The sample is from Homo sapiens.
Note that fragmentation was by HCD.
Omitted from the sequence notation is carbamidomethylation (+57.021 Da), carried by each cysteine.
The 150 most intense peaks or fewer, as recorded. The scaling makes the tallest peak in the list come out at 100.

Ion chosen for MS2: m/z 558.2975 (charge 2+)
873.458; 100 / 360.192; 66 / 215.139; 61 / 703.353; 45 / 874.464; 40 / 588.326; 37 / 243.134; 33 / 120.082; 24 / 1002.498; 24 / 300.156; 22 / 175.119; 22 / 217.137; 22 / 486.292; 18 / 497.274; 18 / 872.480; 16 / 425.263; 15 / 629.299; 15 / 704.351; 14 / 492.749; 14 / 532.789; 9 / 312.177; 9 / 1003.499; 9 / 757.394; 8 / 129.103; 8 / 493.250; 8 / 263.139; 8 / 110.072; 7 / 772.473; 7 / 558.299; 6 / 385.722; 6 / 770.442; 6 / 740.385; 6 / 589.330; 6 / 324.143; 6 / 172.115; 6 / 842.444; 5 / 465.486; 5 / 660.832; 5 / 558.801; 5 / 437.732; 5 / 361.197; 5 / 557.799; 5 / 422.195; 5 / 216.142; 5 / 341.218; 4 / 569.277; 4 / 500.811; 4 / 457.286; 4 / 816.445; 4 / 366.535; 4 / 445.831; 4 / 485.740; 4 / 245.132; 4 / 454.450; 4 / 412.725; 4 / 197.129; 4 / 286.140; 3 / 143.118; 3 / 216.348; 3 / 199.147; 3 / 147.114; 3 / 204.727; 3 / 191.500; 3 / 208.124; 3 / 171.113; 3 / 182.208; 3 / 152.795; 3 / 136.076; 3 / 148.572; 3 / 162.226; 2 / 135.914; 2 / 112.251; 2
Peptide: LEGLDYLHR [99%]
Chemical formula: C50H78N14O15
Matched intensity: 58%
Bond coverage: 8 of 8
Organism: Homo sapiens
Stretches of unproven order: none
Annotation:
110.07,immonium H
136.08,immonium Y
143.12,int(GL-28)
171.11,int(GL)
175.12,y1
215.14,a2
216.14,a2 13C
243.13,b2
286.14,int(GLD)
300.16,b3
312.18,y2
425.26,y3
492.75,y8-18^2
493.25,y8-18^2 13C
558.30,prec^2
558.80,prec^2 13C
588.33,y4
589.33,y4 13C
703.35,y5
704.35,y5 13C
816.45,y6
873.46,y7
874.46,y7 13C
1002.50,y8
1003.50,y8 13C